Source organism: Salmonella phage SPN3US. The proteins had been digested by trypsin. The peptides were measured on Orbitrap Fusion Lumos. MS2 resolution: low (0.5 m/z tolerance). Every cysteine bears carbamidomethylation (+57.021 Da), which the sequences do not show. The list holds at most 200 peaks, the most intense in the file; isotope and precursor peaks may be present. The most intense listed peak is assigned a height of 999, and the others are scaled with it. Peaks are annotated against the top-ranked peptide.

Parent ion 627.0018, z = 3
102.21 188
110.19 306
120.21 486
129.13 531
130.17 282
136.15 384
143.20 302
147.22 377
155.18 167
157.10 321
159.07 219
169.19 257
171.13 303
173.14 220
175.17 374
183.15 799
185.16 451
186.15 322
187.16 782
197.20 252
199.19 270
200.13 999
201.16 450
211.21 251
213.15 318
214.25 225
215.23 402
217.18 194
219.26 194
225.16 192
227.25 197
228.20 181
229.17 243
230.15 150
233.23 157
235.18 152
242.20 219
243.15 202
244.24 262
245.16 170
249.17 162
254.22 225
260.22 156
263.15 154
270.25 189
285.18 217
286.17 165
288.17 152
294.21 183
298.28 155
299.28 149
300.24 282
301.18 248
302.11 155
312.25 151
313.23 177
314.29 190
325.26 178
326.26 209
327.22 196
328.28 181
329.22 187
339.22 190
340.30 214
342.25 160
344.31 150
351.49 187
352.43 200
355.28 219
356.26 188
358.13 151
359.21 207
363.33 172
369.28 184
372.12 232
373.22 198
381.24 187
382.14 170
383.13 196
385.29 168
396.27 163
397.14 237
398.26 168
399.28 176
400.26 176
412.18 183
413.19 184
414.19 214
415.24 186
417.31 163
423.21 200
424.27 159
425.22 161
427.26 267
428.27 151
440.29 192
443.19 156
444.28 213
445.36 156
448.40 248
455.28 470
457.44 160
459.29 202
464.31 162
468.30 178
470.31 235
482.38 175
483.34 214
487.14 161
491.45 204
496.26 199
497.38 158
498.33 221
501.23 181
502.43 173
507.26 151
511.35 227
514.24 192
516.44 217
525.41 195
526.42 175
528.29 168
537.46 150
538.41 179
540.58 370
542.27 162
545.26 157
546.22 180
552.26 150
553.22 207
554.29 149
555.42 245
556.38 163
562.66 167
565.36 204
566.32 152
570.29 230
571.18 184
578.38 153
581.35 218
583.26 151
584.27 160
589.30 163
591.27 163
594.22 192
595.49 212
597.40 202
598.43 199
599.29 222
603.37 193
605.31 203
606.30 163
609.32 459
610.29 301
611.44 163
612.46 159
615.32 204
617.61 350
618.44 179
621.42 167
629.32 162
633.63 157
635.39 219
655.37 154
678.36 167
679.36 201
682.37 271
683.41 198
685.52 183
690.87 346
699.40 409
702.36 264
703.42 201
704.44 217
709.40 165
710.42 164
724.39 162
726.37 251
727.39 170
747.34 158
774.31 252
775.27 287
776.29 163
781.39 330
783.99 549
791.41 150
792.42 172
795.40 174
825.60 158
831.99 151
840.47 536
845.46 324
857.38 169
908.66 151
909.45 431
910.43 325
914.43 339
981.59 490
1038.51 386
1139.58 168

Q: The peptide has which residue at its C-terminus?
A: Lysine, symbol K.

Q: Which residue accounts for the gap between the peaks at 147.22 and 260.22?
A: gap=113.00; residue=leucine or isoleucine (L/I); residue mass=113.08

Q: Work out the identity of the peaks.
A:
110.19,imm H
129.13,y1-H2O
147.22,y1
200.13,b2
260.22,y2
313.23,b3
491.45,y9(2+)
603.37,y5
690.87,y13(2+)
781.39,b8-H2O
783.99,y15(2+)
840.47,y16(2+)
981.59,y9

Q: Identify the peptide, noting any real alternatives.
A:
#1 AQLGENADVGAHLTELLK (confident)

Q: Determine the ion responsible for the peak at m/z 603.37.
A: m/z 603.37 represents y5, namely the last 5 residues (TELLK), charge 1+.

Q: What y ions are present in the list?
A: y1, y2, y5, y9, y13, y15 and y16.